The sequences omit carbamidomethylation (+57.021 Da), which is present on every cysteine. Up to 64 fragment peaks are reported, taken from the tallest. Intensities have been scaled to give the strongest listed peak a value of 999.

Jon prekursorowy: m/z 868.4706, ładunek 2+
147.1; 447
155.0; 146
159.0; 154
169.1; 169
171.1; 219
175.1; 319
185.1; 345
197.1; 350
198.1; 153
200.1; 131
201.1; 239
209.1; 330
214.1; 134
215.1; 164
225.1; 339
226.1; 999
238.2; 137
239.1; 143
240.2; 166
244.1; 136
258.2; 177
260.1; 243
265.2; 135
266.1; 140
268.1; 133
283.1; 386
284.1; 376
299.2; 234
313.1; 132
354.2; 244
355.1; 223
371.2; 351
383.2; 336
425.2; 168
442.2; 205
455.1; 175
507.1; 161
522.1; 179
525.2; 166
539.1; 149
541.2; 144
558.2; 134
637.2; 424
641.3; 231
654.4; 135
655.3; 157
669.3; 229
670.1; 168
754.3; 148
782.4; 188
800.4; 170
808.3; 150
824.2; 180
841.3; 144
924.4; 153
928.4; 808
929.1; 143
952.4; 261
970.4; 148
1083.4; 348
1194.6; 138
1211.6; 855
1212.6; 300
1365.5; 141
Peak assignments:
147.1: y1 +K
260.1: y2 +L
928.4: y8
1211.6: y11 +PAD
225.1: b2 +(pyro)-QL
525.2: b5 +GDK
808.3: b8 +PAD
371.2: y3-NH3
442.2: y4-NH3
541.2: y5-NH3
655.3: y6-H2O
1194.6: y11-NH3
265.2: b3-NH3
197.1: a2
558.2: y5 or y10^2
1212.6: y11 iso1
Candidate sequences: {"(pyro)-QLGDKPADVRDVAQLK": 0.99}
PTMs: cyclisation to pyroglutamate on the N-terminus
Mass error: +0.1 ppm
Bonds covered: 5 of 15
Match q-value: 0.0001
Protein's organism: Escherichia coli
Precursor neutral mass: 1734.927 Da

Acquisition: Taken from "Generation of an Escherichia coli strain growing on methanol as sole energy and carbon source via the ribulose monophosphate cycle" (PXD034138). The sample under study is from Escherichia coli. The sample: material: cells. Digest: trypsin. Acquired on Orbitrap Fusion Lumos. The fragment scans are low resolution (about ±0.5 m/z).